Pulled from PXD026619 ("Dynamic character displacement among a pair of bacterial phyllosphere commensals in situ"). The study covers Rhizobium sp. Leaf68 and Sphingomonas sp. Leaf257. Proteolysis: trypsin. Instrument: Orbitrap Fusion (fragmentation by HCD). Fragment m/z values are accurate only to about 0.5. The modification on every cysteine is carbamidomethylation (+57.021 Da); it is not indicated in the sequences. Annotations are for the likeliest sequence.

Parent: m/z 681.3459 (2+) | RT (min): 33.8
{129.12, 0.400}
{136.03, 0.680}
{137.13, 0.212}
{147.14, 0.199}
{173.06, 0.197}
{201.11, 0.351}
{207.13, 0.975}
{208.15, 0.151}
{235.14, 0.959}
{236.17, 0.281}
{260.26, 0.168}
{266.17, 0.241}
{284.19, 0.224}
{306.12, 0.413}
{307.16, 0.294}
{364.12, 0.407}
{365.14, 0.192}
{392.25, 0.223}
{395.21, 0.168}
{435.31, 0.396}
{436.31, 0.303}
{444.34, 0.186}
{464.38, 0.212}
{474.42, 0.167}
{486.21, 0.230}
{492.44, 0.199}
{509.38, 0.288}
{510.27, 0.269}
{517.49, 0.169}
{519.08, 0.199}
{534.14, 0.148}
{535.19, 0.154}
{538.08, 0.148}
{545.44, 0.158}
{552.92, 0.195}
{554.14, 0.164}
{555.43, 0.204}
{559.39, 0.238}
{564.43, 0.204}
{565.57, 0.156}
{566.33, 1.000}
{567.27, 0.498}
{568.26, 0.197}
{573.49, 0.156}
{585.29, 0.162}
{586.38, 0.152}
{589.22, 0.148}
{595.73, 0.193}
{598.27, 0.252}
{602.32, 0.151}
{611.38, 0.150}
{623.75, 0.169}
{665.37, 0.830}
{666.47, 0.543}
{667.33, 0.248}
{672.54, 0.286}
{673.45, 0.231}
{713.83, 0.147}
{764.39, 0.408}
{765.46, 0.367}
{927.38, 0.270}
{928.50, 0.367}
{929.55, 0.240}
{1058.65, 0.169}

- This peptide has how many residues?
  12 residues in total.

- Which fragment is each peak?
  129.12 y(1)-H2O | 136.03 imm. Y | 147.14 y(1) | 207.13 a(2) | 235.14 b(2) | 266.17 y(2)-H2O | 284.19 y(2) | 306.12 b(3) | 395.21 y(3)-NH3 | 435.31 b(4) | 464.38 y(8)²⁺ | 509.38 y(4) | 564.43 y(10)²⁺ | 566.33 y(5) | 567.27 y(5) 13C | 598.27 b(5) | 665.37 y(6) | 672.54 parent-H2O²⁺ | 764.39 y(7) | 927.38 y(8)

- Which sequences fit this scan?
  1. AYAEYVVGPQHK (99%)

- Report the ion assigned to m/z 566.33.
  m/z 566.33, ion y(5), the last 5 residues (GPQHK), charge 1+.

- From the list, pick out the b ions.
  b2, b3, b4 and b5.

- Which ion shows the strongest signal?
  m/z 566.33 corresponds to y(5), i.e. the last 5 residues (GPQHK), charge 1+.